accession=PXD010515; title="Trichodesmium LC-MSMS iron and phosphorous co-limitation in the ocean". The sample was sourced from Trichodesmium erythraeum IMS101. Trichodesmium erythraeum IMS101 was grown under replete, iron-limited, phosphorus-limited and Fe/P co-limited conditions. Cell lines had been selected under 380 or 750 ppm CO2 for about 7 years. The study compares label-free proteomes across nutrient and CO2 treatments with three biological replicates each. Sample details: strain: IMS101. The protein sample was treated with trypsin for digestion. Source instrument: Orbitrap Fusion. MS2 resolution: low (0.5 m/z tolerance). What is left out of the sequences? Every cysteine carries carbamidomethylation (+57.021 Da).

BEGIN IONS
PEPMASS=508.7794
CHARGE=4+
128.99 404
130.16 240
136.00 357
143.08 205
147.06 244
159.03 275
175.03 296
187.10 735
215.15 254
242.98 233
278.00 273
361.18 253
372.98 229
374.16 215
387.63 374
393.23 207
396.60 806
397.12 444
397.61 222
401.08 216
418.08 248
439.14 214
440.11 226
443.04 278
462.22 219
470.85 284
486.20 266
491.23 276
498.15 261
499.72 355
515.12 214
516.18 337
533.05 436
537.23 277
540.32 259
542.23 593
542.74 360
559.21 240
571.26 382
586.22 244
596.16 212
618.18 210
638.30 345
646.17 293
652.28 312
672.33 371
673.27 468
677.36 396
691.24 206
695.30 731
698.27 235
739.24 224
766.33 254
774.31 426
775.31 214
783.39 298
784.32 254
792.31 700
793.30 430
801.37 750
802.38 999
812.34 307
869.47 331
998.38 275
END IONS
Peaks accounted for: 128.99 y1-18, 136.00 imm. Y, 147.06 y1, 396.60 y7^2, 439.14 b4-18, 440.11 b4-17, 499.72 b9^2, 537.23 y4, 638.30 y5, 695.30 y6, 698.27 b13^2, 792.31 y7, 793.30 y7+i, 812.34 b7, 998.38 b9
Peptide call: KAEKIELEGLEPGTYNIK
Match probability: 0.99
Elemental formula: C91H150N22O30 | Precursor error: -0.2 ppm | Measured neutral mass: 2031.088 Da